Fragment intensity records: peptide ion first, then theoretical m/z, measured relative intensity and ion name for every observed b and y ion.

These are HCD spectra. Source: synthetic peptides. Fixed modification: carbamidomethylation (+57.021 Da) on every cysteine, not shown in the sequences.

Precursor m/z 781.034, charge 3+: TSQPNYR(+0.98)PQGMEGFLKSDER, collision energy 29
175.12 4 y1
189.09 5 b2
304.16 44 y2
317.15 2 b3
419.19 2 y3
476.25 5 y8^2+
506.22 7 y4
634.32 5 y5
634.80 6 y11^2+
691.30 2 b6
698.83 5 y12^2+
747.36 100 y13^2+
825.90 6 y14^2+
907.43 6 y15^2+
951.49 12 y8
964.45 4 y16^2+
1012.98 44 y17^2+
1080.53 5 y9
1211.57 1 y10
1268.59 8 y11
1493.71 26 y13

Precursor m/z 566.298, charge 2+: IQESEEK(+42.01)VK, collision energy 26
147.11 6 y1
242.15 47 b2
246.18 2 y2
371.19 9 b3
381.21 2 y6^2+
416.29 3 y3
458.22 1 b4
509.76 17 y8^2+
545.33 6 y4
674.37 5 y5
761.40 29 y6
890.45 100 y7
1018.51 8 y8

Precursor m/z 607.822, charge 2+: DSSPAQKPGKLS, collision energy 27
203.07 4 b2
219.13 8 y2
290.10 3 b3
347.23 1 y3
387.15 2 b4
404.25 1 y4
458.19 4 b5
463.28 100 y9^2+
498.76 4 b10^2+
501.30 21 y5
506.79 41 y10^2+
550.31 18 y11^2+
555.30 27 b11^2+
586.25 6 b6
629.40 11 y6
714.34 3 b7
757.46 5 y7
828.49 5 y8
925.55 24 y9
996.51 4 b10
1012.58 2 y10

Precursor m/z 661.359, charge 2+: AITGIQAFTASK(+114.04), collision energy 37
185.13 48 b2
261.16 67 y1
286.18 8 b3
343.20 26 b4
348.19 100 y2
419.22 30 y3
456.28 3 b5
490.26 2 y8^2+
520.27 24 y4
667.34 16 y5
738.38 13 y6
866.44 5 y7
979.52 2 y8
1036.54 4 y9
1137.59 5 y10

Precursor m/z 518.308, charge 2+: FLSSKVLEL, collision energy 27
132.10 13 y1
261.16 25 b2
348.19 2 b3
444.77 2 y8^2+
452.76 2 b8^2+
563.32 1 b5
601.39 3 y5
662.39 3 b6
688.42 6 y6
775.47 100 b7
888.54 9 y8
904.51 12 b8

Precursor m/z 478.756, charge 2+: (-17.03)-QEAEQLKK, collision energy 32
147.11 100 y1
241.08 51 b2
275.21 50 y2
312.12 44 b3
323.20 5 y5^2+
358.72 50 y6^2+
388.29 32 y3
441.16 38 b4
516.35 45 y4
569.22 28 b5
645.39 38 y5
682.30 11 b6
716.43 40 y6

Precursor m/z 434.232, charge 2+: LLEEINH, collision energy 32
156.08 100 y1
227.18 31 b2
270.12 97 y2
356.22 2 b3
383.20 30 y3
485.26 3 b4
512.25 25 y4
641.29 73 y5
754.37 31 y6

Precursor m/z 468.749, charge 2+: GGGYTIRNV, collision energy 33
115.05 9 b2
118.09 4 y1
172.07 8 b3
232.13 2 y2
335.14 1 b4
353.19 2 b7^2+
388.23 20 y3
436.18 2 b5
501.31 36 y4
602.36 100 y5
705.37 5 b7
765.43 10 y6
819.41 3 b8
822.45 11 y7

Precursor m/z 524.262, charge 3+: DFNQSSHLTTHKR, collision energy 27
175.12 4 y1
263.10 11 b2
303.21 1 y2
377.15 3 b3
378.23 1 y6^2+
440.27 2 y3
446.76 4 y7^2+
490.28 7 y8^2+
533.79 29 y9^2+
541.32 3 y4
597.82 19 y10^2+
642.37 6 y5
654.84 100 y11^2+
755.45 3 y6
892.51 2 y7
1066.58 1 y9

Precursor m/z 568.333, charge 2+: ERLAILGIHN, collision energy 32
133.06 4 y1
270.12 51 y2
286.15 3 b2
440.23 7 y4
502.31 26 b9^2+
503.81 9 y9^2+
553.31 6 y5
583.36 5 b5
696.44 10 b6
737.43 3 y7
753.46 42 b7
850.51 4 y8
866.55 100 b8

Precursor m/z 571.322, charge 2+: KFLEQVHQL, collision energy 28
132.10 2 y1
260.16 29 y2
276.17 21 b2
389.25 13 b3
397.22 54 y3
433.74 2 y7^2+
441.75 32 b7^2+
496.29 16 y4
505.77 100 b8^2+
507.27 2 y8^2+
518.30 7 b4
624.35 21 y5
646.36 6 b5
745.42 29 b6
753.39 40 y6
866.47 85 y7
882.48 91 b7
1010.54 1 b8
1013.54 74 y8

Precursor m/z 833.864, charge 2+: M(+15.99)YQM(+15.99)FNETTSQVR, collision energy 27
175.12 36 y1
274.19 25 y2
311.11 43 b2
402.25 17 y3
439.16 68 b3
489.28 37 y4
586.20 37 b4
590.33 43 y5
614.78 5 y10^2+
678.81 36 y11^2+
691.37 79 y6
733.27 13 b5
760.35 10 y12^2+
820.42 51 y7
847.31 7 b6
934.46 95 y8
976.35 10 b7
1077.40 4 b8
1081.53 100 y9
1228.56 80 y10
1356.62 38 y11
1393.54 3 b11
1492.61 3 b12
1519.68 5 y12

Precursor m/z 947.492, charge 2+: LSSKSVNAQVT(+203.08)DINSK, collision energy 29
201.12 10 b2
234.14 48 y2
348.19 100 y3
416.25 51 b4
461.27 86 y4
503.28 47 b5
576.30 56 y5
602.35 61 b6
716.39 21 b7
787.43 20 b8
880.43 13 y6
915.49 18 b9
979.49 12 y7
1014.56 60 b10
1292.63 17 y10